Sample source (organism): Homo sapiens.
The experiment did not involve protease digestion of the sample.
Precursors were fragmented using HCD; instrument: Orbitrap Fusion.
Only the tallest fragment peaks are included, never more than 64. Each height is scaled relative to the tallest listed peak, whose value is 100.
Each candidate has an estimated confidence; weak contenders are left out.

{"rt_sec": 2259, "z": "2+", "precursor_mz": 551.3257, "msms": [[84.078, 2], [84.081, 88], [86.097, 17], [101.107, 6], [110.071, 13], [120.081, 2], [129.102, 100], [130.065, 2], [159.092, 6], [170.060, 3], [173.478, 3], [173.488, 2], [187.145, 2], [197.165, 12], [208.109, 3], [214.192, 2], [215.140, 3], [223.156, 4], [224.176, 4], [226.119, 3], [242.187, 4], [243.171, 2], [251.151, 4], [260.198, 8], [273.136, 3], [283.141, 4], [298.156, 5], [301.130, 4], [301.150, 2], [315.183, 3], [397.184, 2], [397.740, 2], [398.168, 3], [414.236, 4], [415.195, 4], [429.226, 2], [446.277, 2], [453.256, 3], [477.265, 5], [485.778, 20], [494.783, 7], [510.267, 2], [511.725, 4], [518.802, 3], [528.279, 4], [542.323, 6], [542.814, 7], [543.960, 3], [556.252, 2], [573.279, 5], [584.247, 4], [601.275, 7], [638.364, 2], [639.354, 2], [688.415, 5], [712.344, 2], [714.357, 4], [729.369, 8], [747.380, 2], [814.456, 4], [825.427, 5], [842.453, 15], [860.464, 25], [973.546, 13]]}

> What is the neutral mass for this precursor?
(m/z − 1.00728) × 2 = 1100.637 Da.

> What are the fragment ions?
260.198 → y2+
446.277 → y3+
688.415 → y5+
860.464 → y7+
973.546 → y8+
242.187 → b2+
414.236 → b4+
842.453 → b7+
485.778 → b8++
243.171 → y2-NH3+
224.176 → b2-H2O+
638.364 → b6-H2O+
825.427 → b7-NH3+
477.265 → b8-NH3++
101.107 → a1+
214.192 → a2+
814.456 → a7+
542.814 → p-NH3++
301.150 → internal-GDK
415.195 → internal-GDKN
429.226 → internal-KNW
84.081 → immonium K-NH3
86.097 → immonium L/I
159.092 → immonium W

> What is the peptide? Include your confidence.
KIGDKNWKI
Confidence in the match: confident